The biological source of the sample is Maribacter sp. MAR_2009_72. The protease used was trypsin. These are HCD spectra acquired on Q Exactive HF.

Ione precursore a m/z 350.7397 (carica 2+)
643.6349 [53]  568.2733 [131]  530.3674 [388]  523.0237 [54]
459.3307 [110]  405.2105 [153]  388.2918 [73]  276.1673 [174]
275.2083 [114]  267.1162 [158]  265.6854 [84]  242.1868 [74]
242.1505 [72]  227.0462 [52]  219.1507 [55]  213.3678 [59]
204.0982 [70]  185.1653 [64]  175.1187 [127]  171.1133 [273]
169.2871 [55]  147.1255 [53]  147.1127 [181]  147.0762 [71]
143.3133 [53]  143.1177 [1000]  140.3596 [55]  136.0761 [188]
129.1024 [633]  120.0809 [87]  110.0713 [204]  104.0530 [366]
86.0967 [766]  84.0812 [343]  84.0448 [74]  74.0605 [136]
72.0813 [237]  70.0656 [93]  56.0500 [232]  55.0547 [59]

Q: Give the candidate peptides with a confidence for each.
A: GLAALKK
Posterior probability: 0.99

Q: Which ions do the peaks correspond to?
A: [(84.08, "imm(K-NH3)"), (86.10, "imm(L/I)"), (129.10, "y1-H2O"), (143.12, "a2"), (147.11, "y1"), (171.11, "b2"), (242.15, "b3"), (242.19, "int. LK"), (265.69, "y5++"), (275.21, "y2"), (388.29, "y3"), (459.33, "y4"), (530.37, "y5")]